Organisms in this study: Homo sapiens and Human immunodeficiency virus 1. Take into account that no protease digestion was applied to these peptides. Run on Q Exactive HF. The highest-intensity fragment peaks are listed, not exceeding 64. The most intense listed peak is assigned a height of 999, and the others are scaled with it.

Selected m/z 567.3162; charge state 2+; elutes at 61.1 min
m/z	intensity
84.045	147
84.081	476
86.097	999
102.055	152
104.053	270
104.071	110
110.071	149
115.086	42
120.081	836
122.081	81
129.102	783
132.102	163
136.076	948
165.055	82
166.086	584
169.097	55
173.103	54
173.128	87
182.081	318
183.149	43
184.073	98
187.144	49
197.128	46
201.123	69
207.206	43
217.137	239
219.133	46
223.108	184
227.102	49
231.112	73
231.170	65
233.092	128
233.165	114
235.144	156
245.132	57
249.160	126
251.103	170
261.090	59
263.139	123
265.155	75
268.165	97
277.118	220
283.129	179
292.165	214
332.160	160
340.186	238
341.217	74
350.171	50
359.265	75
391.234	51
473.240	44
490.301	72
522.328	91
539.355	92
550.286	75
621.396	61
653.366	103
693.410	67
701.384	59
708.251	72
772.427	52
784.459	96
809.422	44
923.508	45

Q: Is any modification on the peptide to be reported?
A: Modifications to report: none.

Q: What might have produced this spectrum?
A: YSVYVYKVL, very high

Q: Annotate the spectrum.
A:
ion	m/z
y1	132.10
y2	231.17
y3	359.27
y4	522.33
y5	621.40
y6	784.46
b2	251.10
b3	350.17
b2-18	233.09
b3-18	332.16
a2	223.11
int VYK	391.23
int VYKV	490.30
Imm-K-17	84.08
Imm-L/I	86.10
Imm-Y	136.08